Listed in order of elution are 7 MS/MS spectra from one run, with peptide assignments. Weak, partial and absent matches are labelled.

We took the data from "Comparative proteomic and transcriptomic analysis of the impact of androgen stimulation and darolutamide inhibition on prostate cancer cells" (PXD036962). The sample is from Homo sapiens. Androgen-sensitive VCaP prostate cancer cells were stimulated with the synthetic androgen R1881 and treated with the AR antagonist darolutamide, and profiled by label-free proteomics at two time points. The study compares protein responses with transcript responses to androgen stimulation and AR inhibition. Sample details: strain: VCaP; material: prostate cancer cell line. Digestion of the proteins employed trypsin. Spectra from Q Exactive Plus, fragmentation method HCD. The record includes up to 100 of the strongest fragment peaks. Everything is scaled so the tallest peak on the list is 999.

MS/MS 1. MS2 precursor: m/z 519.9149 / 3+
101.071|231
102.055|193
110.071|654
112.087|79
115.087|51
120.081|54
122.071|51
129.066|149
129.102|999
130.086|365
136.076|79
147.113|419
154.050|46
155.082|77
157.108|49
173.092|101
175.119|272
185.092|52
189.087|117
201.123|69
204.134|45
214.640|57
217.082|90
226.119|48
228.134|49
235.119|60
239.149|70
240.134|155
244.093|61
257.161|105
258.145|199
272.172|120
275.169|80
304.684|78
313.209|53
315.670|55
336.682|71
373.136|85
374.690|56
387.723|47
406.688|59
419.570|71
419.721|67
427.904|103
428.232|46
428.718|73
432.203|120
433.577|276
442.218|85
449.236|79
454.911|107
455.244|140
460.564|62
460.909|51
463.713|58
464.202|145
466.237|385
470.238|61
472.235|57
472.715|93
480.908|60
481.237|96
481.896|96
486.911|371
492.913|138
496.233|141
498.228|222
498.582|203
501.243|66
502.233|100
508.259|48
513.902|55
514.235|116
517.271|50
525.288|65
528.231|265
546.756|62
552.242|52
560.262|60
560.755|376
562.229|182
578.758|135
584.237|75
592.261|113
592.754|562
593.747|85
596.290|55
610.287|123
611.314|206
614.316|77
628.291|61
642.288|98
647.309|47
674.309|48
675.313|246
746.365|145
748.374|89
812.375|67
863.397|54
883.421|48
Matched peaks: 101.071: Imm-Q; 102.055: Imm-E; 110.071: Imm-H; 112.087: Imm-R-NH3; 129.102: y1-H2O; 130.086: y1-NH3; 147.113: y1; 257.161: y2-H2O; 258.145: y2-NH3; 275.169: y2; 373.136: internal N[+0.9840]QE; 406.688: b6++; 442.218: y7++; 464.202: b7++; 498.228: b4-CH4SO; 498.582: precursor-CH4SO+++; 514.235: precursor-NH3+++; 528.231: b8++; 562.229: b4; 584.237: b9-NH3++; 592.754: b9++; 611.314: b5-CH4SO; 614.316: y5-NH3; 642.288: b10++; 675.313: b5; 746.365: y6; 748.374: b6-CH4SO; 812.375: b6; 863.397: b7-CH4SO; 883.421: y7
Shortlist: {"RM[+15.9949]EELHN[+0.9840]QEVQK": "95%"}

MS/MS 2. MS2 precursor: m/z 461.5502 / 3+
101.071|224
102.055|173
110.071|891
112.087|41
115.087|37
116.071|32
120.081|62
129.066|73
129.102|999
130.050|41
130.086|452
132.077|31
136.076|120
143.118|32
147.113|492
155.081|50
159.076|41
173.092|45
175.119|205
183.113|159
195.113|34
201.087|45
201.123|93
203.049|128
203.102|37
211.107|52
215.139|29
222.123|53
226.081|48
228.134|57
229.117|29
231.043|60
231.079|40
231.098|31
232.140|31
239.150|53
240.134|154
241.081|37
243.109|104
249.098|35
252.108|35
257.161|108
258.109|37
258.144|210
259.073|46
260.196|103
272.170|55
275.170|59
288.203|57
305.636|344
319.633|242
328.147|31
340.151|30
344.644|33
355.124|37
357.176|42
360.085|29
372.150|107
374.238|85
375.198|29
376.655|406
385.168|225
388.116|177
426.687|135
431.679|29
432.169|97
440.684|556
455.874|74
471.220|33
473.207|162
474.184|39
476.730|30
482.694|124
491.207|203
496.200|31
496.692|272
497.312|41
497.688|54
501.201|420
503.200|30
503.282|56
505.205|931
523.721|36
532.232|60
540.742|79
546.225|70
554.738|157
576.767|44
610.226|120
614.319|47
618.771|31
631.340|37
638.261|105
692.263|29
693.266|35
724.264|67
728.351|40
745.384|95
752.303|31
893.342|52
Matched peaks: 101.071: Imm-Q; 102.055: Imm-E; 110.071: Imm-H; 129.102: y1-H2O; 130.086: y1-NH3; 147.113: y1; 201.123: internal EV-CO; 211.107: internal EV-H2O; 228.134: internal VQ; 229.117: internal EV; 231.079: a2; 241.081: internal E[-18.0106]E; 243.109: internal NQ; 252.108: internal HN; 257.161: y2-H2O; 258.109: internal QE; 258.144: y2-NH3; 259.073: b2; 275.170: y2; 319.633: b5++; 357.176: internal QEV; 372.150: internal NQE; 374.238: y3; 376.655: b6++; 388.116: b3; 431.679: b7-H2O++; 432.169: b7-NH3++; 440.684: b7++; 455.874: precursor-NH3+++; 471.220: internal NQEV; 473.207: a4; 496.200: b8-H2O++; 496.692: b8-NH3++; 501.201: b4; 503.282: y4; 505.205: b8++; 546.225: b9-NH3++; 554.738: b9++; 614.319: y5-NH3; 618.771: b10++; 631.340: y5; 638.261: b5; 728.351: y6-NH3; 745.384: y6; 752.303: b6
Shortlist: {"M[+15.9949]E[-18.0106]ELHNQEVQK": "80%", "M[+15.9949]EE[-18.0106]LHNQEVQK": "10%"}
These differ only in where the modification sits.

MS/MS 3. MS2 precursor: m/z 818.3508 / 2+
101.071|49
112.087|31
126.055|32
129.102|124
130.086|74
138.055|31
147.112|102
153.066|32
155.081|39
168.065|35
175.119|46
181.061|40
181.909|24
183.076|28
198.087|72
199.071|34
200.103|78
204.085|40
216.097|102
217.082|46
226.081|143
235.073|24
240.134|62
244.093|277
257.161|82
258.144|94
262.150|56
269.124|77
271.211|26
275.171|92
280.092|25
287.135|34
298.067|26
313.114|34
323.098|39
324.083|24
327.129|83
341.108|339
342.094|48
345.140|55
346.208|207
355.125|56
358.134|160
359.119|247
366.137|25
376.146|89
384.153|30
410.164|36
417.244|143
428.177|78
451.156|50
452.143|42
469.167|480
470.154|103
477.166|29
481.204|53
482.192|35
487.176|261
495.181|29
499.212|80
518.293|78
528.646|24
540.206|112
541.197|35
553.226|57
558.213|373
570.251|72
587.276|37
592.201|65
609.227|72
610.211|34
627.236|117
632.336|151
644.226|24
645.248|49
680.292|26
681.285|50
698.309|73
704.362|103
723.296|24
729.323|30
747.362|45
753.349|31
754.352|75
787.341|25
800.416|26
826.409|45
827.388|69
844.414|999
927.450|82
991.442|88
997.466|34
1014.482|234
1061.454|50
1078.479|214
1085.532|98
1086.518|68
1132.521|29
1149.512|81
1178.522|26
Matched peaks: 101.071: Imm-Q; 129.102: y1-H2O; 130.086: y1-NH3; 147.112: y1; 199.071: internal TD-H2O; 200.103: internal QA; 216.097: a2; 217.082: internal TD; 226.081: b2-H2O; 235.073: internal SM[+15.9949]; 244.093: b2; 257.161: y2-H2O; 258.144: y2-NH3; 269.124: internal QAS-H2O; 275.171: y2; 287.135: internal QAS; 327.129: internal PDN; 341.108: b3-H2O; 342.094: b3-NH3; 345.140: internal TDQ; 346.208: y3; 359.119: b3; 417.244: y4; 428.177: internal PDNT; 469.167: b4-H2O; 470.154: b4-NH3; 487.176: b4; 499.212: internal PDNTA; 518.293: y5; 540.206: b5-H2O; 558.213: b5; 570.251: internal PDNTAA; 627.236: b6-H2O; 632.336: y6; 645.248: b6; 747.362: y7; 826.409: y8-H2O; 827.388: y8-NH3; 844.414: y8; 927.450: y9-CH4SO; 991.442: y9; 1014.482: y10-CH4SO; 1061.454: y10-NH3; 1078.479: y10; 1149.512: y11
Shortlist: {"[+27.9949]-NTDQASM[+15.9949]PDNTAAQK": "85%", "something unlisted": "15%"}

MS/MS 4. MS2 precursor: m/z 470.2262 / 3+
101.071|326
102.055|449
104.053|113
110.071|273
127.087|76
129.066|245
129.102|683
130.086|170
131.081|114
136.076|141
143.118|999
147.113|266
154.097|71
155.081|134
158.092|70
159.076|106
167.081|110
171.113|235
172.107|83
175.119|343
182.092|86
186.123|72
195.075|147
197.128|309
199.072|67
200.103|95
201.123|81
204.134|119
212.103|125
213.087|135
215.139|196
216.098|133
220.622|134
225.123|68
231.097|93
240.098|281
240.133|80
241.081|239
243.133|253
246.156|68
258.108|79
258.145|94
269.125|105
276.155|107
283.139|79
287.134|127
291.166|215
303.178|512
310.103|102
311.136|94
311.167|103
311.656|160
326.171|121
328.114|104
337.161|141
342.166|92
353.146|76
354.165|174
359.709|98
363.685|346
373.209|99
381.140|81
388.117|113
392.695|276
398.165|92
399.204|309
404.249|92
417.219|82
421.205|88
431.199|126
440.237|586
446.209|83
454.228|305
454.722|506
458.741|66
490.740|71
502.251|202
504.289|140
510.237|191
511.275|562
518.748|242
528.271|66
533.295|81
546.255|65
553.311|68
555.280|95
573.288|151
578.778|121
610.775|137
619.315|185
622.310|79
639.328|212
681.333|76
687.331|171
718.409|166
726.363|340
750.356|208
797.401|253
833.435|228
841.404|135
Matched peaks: 102.055: Imm-E; 104.053: Imm-M; 129.102: y1-H2O; 130.086: y1-NH3; 143.118: a2; 147.113: y1; 171.113: b2; 186.123: y2-H2O; 204.134: y2; 258.145: y5-H2O++; 291.166: y3; 359.709: y7++; 404.249: y4; 417.219: y8++; 458.741: y9-CH4SO++; 490.740: y9++; 533.295: y5; 546.255: y10-H2O++; 610.775: y11-H2O++; 718.409: y7; 833.435: y8
Shortlist: {"AVEEM[+15.9949]N[+0.9840]GKEISGK": "98%"}

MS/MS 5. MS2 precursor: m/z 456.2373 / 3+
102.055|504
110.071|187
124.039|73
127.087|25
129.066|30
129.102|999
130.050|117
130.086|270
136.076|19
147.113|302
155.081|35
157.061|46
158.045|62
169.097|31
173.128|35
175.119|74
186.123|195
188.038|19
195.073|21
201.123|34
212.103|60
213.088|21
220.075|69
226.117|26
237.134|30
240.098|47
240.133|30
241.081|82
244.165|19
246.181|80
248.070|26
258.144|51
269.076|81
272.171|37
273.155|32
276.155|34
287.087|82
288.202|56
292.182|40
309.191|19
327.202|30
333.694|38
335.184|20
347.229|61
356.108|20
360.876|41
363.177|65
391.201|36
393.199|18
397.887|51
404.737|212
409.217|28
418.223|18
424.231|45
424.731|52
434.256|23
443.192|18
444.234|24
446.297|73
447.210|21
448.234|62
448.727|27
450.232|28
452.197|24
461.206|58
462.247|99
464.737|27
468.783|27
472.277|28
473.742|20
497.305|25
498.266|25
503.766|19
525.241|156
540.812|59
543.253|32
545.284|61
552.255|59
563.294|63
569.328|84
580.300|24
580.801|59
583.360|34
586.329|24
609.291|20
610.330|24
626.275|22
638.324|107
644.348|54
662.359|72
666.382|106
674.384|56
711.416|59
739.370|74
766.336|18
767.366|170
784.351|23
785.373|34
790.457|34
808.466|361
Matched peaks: 102.055: Imm-E; 110.071: Imm-H; 129.102: y1-H2O; 130.050: a1; 130.086: y1-NH3; 147.113: y1; 158.045: b1; 226.117: internal PGA; 246.181: y2; 269.076: b2-H2O; 273.155: internal SGK; 287.087: b2; 292.182: y5++; 347.229: y3; 356.108: b3-H2O; 360.876: y11+++; 363.177: internal PGAH; 404.737: y8++; 409.217: internal AHVT; 446.297: y4; 450.232: precursor-H2O+++; 452.197: b9-H2O++; 461.206: b9++; 462.247: internal PGAHV; 468.783: y9++; 540.812: y11++; 552.255: b11-H2O++; 563.294: internal PGAHVT; 583.360: y5; 711.416: y7; 766.336: b8-H2O; 784.351: b8; 790.457: y8-H2O; 808.466: y8
Shortlist: {"[+27.9949]-EESGKPGAHVTVK": "85%", "something unlisted": "15%"}

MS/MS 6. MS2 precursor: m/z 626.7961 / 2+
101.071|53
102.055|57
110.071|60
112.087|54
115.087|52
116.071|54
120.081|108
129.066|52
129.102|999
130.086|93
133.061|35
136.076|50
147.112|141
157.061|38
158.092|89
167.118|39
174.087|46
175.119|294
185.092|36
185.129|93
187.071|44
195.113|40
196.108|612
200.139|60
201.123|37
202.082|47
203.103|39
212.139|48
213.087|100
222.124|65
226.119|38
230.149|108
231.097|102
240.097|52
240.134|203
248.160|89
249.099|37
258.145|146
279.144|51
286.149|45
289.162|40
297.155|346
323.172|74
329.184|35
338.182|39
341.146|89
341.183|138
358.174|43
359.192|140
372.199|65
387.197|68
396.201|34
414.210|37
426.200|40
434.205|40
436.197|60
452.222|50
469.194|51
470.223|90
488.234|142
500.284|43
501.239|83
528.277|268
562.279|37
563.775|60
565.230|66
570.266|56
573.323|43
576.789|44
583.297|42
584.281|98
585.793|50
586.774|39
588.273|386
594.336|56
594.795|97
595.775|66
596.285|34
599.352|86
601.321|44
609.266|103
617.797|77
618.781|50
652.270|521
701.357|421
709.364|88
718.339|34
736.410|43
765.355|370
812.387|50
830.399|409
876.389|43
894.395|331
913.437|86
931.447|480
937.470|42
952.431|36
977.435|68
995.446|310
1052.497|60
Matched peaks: 102.055: a1; 112.087: Imm-R-NH3; 158.092: y1-NH3; 175.119: y1; 230.149: a2; 240.134: b2-H2O; 258.145: b2; 289.162: y2; 341.183: b3-H2O; 359.192: b3; 372.199: y3-CH4SO; 436.197: y3; 470.223: b4-H2O; 488.234: b4; 501.239: y4-CH4SO; 562.279: y9++; 573.323: a5; 588.273: y5-CH4SO; 594.795: precursor-CH4SO++; 601.321: b5; 652.270: y5; 701.357: y6-CH4SO; 765.355: y6; 830.399: y7-CH4SO; 876.389: y7-H2O; 894.395: y7; 931.447: y8-CH4SO; 977.435: y8-H2O; 995.446: y8
Shortlist: {"[+27.9949]-TKTEISEM[+15.9949]NR": "85%", "something unlisted": "15%"}

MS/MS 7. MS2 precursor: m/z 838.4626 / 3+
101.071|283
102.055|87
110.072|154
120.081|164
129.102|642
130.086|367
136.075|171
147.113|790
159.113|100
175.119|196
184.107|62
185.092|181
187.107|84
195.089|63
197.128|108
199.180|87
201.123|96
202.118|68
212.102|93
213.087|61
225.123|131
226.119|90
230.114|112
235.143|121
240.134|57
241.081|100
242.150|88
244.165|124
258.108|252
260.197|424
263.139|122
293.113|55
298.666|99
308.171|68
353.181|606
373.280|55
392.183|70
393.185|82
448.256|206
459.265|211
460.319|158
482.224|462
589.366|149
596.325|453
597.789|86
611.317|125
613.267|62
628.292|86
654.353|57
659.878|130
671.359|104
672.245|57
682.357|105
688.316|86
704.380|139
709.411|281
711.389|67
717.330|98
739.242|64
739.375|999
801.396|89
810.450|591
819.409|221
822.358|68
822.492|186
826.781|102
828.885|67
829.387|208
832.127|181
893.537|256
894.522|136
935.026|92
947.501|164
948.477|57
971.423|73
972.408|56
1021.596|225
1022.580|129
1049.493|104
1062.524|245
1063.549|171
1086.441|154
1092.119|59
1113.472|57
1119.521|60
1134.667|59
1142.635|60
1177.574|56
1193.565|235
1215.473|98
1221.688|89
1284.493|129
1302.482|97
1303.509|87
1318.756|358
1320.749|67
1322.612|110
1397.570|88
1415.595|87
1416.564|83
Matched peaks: 101.071: a1; 110.072: Imm-H; 175.119: y1; 202.118: a2; 212.102: b2-H2O; 213.087: b2-NH3; 230.114: b2; 298.666: y5++; 308.171: internal LGH; 459.265: y4; 596.325: y5; 628.292: b6-NH3; 659.878: y12++; 709.411: y6; 822.358: b8-NH3; 822.492: y7; 893.537: y8; 935.026: y17++; 1021.596: y9; 1049.493: b10-H2O; 1092.119: y20++; 1134.667: y10; 1142.635: y21++; 1177.574: b11-H2O; 1221.688: y11; 1318.756: y12
Shortlist: {"QTTSNLGHLN[+0.9840]KPSIQALIHGLNR": "85%", "something unlisted": "15%"}